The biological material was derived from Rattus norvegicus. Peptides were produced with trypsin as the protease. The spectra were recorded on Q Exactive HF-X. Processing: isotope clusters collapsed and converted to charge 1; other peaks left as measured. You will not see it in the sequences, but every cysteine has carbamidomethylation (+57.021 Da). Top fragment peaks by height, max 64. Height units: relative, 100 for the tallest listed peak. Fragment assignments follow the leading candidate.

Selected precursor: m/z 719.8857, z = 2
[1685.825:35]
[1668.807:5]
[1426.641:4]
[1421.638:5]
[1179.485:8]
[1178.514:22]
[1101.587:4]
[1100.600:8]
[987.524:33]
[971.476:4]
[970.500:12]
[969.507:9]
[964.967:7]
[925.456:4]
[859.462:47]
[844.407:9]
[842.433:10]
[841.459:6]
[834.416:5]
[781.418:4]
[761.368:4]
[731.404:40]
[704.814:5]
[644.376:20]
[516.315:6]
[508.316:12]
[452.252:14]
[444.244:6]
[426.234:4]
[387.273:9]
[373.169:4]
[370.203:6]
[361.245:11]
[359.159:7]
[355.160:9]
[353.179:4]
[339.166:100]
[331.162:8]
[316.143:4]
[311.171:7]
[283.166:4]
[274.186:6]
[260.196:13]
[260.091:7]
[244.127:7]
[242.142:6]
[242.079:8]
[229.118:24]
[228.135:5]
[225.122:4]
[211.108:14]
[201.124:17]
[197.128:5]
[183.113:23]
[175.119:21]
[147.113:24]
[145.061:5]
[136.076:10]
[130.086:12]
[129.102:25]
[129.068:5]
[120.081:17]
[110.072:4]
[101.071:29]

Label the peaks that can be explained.
y1	175.12
y3	387.27
y4	516.32
y6	644.38
y7	731.40
y8	859.46
y9	987.52
y10	1100.60
b2	211.11
b3	339.17
b4	452.25
y8-H2O	841.46
y8-NH3	842.43
y9-H2O	969.51
y9-NH3	970.50
b8-H2O	834.42
a2	183.11
a3	311.17
int(SG)	145.06
int(EV-CO)	201.12
int(VQ)	228.14
int(EV)	229.12
imm Q	101.07

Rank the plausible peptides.
[-17.0265]-QVQLQQSGAEVLR, probability 99%

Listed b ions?
b2, b3 and b4.

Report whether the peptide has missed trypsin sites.
No site was missed.

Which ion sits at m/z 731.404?
At m/z 731.404 the ion is y7, which denotes the last 7 residues (SGAEVLR), charge 1+.